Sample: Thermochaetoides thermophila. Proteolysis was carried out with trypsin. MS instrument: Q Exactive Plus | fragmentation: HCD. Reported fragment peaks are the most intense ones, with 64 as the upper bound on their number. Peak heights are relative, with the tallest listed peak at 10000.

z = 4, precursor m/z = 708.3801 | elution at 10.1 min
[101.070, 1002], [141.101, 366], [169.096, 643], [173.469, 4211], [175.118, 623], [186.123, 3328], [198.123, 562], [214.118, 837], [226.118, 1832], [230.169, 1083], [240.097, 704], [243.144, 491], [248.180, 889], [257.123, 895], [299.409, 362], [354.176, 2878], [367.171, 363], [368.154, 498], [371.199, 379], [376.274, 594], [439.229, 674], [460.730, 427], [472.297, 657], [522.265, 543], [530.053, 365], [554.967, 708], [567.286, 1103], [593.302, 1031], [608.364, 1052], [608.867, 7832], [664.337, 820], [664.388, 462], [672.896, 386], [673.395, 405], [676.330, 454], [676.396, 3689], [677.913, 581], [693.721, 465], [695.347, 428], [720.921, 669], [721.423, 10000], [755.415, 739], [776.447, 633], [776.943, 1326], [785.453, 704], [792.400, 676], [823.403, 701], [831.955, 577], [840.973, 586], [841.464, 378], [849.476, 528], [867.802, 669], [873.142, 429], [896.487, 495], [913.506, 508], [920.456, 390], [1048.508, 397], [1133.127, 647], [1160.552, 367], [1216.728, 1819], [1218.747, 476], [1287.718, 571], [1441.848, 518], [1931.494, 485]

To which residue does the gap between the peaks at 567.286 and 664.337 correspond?
The gap equals 97.051 and corresponds to proline (P), which has a residue mass of 97.053.

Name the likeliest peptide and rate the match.
NVPGAQPAAAQQQQPQPEEQK(tmt)K(tmt)
Confidence in the match: probable, 90%
Next best: -

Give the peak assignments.
- imm(Q), 101.070
- int. PA-28, 141.101
- int. PA, 169.096
- a2, 186.123
- int. QP-28, 198.123
- b2, 214.118
- int. QP, 226.118
- tag ion, 230.169
- int. QQ, 257.123
- int. QQP, 354.176
- y1, 376.274
- b5, 439.229
- int. PGAQPA, 522.265
- b6, 567.286
- y6^2, 608.867
- b7, 664.337
- y7-17^2, 664.388
- y7^2, 672.896
- y7^2 isotope, 673.395
- y8^2, 721.423
- y16^3, 755.415
- y9-18^2, 776.447
- y9-17^2, 776.943
- y9^2, 785.453
- y10-17^2, 840.973
- int. PEEQK(tmt), 841.464
- y10^2, 849.476
- y20^3, 873.142
- y11^2, 913.506
- y6, 1216.728
- y8, 1441.848

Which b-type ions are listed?
b2, b5, b6 and b7.